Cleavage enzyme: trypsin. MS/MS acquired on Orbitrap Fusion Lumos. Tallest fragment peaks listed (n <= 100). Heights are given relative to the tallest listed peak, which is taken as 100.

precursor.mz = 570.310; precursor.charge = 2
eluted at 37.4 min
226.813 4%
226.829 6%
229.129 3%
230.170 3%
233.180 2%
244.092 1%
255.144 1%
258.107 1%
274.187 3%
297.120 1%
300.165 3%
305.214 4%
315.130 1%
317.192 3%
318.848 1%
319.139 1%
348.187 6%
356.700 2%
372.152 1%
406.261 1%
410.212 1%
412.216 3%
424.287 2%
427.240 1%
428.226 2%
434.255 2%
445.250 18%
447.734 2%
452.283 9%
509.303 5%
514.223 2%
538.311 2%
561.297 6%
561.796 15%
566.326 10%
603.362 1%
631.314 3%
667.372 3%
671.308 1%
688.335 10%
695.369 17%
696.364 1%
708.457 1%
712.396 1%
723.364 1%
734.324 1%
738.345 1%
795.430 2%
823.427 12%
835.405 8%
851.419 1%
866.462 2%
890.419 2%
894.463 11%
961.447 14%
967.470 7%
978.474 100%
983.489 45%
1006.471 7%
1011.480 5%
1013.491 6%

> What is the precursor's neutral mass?
Result 1138.605 Da; calc: (m/z − 1.00728) × 2.

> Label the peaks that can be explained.
317.19 = y3; 445.25 = y4; 631.31 = y6; 688.34 = y7; 452.28 = b1; 509.30 = b2; 566.33 = b3; 695.37 = b4; 823.43 = b5; 894.46 = b6; 229.13 = y2-NH3; 300.17 = y3-NH3; 427.24 = y4-H2O; 428.23 = y4-NH3; 671.31 = y7-NH3; 424.29 = a1; 667.37 = a4; 795.43 = a5; 866.46 = a6; 561.80 = prec-NH3++; 244.09 = internal GGE; 297.12 = internal GEQ-H2O; 315.13 = internal GEQ; 372.15 = internal GGEQ; 305.21 = intact tag

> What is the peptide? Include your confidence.
[TMTpro]-FGGEQAAR - 99%

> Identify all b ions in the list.
b1, b2, b3, b4, b5 and b6.

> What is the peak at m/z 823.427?
The peak at m/z 823.427 comes from b5, that is, the first 5 residues (FGGEQ), charge 1+.